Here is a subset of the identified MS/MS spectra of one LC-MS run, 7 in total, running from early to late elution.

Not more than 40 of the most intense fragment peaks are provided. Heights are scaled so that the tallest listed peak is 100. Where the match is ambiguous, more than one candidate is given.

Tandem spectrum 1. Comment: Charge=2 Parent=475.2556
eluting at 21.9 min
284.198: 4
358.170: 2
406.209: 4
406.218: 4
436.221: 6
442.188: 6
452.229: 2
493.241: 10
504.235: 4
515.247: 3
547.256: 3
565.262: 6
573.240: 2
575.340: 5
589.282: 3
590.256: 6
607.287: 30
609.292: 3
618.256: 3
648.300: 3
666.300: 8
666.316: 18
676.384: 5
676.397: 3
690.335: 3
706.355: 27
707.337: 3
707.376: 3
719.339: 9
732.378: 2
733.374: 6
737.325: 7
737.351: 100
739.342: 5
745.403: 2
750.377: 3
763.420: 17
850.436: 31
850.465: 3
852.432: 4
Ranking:
  VIATETGMK (prob. 0.99)
Mass error: +1.7 ppm; Share of listed intensity explained: 49%
Annotated peaks: 436.221 y4; 565.262 y5; 666.316 y6; 737.351 y7; 850.436 y8; 284.198 b3; 547.256 y5-H2O; 648.300 y6-H2O; 719.339 y7-H2O

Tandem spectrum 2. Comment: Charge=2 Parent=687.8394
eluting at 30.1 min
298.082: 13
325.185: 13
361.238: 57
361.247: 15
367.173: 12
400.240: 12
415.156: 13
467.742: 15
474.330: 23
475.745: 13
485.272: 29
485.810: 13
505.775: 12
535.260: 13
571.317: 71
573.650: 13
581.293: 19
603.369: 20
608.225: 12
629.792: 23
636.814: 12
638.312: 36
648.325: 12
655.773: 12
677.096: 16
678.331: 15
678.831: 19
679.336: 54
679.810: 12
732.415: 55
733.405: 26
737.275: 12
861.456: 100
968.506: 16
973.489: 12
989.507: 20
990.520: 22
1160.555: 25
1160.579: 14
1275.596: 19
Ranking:
  VDGNQEEEITLK (prob. 0.99)
Mass error: -2.3 ppm; Share of listed intensity explained: 45%
Annotated peaks: 361.247 y3; 474.330 y4; 603.369 y5; 732.415 y6; 861.456 y7; 989.507 y8; 1160.579 y10; 1275.596 y11; 638.312 y11(2+); 629.792 y11-NH3(2+); 678.831 precursor-H2O(2+); 679.336 precursor-NH3(2+); 415.156 internal DGNQ

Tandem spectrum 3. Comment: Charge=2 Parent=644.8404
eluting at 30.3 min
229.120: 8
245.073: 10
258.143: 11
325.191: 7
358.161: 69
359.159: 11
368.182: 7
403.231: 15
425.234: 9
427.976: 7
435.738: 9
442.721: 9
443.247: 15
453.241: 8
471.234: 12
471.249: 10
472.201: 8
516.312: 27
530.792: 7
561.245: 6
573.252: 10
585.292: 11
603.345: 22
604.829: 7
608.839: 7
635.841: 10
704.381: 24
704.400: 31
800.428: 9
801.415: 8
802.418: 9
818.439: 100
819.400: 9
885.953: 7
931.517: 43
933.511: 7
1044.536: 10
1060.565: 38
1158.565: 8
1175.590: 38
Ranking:
  IDELNTSLQQK (prob. 0.99)
Mass error: -0.6 ppm; Share of listed intensity explained: 74%
Annotated peaks: 403.231 y3; 516.312 y4; 603.345 y5; 704.400 y6; 818.439 y7; 931.517 y8; 1060.565 y9; 530.792 y9(2+); 1175.590 y10; 229.120 b2; 358.161 b3; 471.249 b4; 585.292 b5; 258.143 y2-NH3; 800.428 y7-H2O; 801.415 y7-NH3; 1158.565 y10-NH3; 453.241 b4-H2O; 443.247 a4; 635.841 precursor-H2O(2+); 472.201 internal DELN

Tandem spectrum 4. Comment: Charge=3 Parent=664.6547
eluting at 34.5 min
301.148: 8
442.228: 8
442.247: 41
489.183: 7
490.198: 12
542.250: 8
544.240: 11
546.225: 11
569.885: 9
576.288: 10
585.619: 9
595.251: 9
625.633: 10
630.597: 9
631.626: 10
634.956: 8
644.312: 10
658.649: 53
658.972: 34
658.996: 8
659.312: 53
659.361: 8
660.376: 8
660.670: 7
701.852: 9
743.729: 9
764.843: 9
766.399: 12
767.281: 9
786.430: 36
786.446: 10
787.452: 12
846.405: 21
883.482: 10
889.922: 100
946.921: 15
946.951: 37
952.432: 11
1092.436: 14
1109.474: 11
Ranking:
  VNSC[Carbamidomethyl]EGHPDLPPIDSQVK (prob. 0.90)
Mass error: +0.2 ppm; Share of listed intensity explained: 70%
Annotated peaks: 576.288 y5; 786.430 y7; 883.482 y8; 442.247 y8(2+); 766.399 y14(2+); 846.405 y15(2+); 889.922 y16(2+); 946.951 y17(2+); 631.626 y17(3+); 301.148 b3; 1109.474 b10; 767.281 b7-NH3; 1092.436 b10-NH3; 546.225 b10-H2O(2+); 595.251 b11-NH3(2+); 658.649 precursor-H2O(3+); 658.972 precursor-NH3(3+); 659.312 precursor-NH3(3+) iso1

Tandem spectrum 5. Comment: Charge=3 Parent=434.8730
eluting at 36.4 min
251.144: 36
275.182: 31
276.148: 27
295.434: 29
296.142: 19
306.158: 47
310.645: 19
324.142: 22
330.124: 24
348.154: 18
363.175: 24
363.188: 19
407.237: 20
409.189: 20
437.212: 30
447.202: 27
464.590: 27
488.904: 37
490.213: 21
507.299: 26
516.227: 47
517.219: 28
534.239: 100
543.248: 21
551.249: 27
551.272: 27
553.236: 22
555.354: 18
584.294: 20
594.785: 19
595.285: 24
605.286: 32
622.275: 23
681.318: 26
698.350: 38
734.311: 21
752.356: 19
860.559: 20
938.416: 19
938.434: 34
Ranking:
  NIHWFAEEEK (prob. 0.98)
Mass error: -5.3 ppm; Share of listed intensity explained: 36%
Annotated peaks: 534.239 y4; 605.286 y5; 752.356 y6; 938.434 y7; 594.785 y9(2+); 551.272 b4; 698.350 b5; 516.227 y4-H2O; 517.219 y4-NH3; 681.318 b5-NH3; 595.285 y9(2+) iso1

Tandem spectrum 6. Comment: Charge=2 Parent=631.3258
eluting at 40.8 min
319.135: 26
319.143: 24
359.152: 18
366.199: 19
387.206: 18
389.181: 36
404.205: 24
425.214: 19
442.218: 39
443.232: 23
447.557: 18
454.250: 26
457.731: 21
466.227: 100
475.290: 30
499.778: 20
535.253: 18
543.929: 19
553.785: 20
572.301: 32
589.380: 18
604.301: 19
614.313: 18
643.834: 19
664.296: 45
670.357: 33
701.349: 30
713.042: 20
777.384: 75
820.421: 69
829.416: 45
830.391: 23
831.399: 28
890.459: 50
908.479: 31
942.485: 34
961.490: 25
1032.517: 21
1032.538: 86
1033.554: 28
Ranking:
  TQAALLEAMGEK (prob. 0.99)
Mass error: -1.1 ppm; Share of listed intensity explained: 24%
Annotated peaks: 535.253 y5; 664.296 y6; 777.384 y7; 890.459 y8; 961.490 y9; 1032.538 y10

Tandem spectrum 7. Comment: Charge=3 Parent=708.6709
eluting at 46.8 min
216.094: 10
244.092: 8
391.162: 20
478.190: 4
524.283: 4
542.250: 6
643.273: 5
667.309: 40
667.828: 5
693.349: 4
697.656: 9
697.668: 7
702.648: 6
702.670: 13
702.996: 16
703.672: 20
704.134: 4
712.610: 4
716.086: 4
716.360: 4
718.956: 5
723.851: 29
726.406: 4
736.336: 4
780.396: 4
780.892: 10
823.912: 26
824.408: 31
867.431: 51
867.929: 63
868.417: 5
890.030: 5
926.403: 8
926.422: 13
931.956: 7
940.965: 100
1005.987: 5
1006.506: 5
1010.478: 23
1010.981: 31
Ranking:
  NEFSSLLGNHVSNFDATSGK (prob. 0.90)
Mass error: -0.5 ppm; Share of listed intensity explained: 70%
Annotated peaks: 926.422 y9; 667.309 y13(2+); 723.851 y14(2+); 780.396 y15(2+); 823.912 y16(2+); 867.431 y17(2+); 940.965 y18(2+); 244.092 b2; 391.162 b3; 478.190 b4; 931.956 y18-H2O(2+); 216.094 a2; 702.670 precursor-H2O(3+); 702.996 precursor-NH3(3+); 824.408 y16(2+) iso1; 867.929 y17(2+) iso1

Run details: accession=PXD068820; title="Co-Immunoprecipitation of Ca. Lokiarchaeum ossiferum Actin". The sample analysed here came from Candidatus Lokiarchaeum ossiferum. The sample: material: formaldehyde-crosslinked cell lysate; treatment: anti-Lokiactin antibody pull-down; extract: immunoprecipitation, on-bead digest. Digestion of the proteins employed trypsin. The data come from timsTOF HT.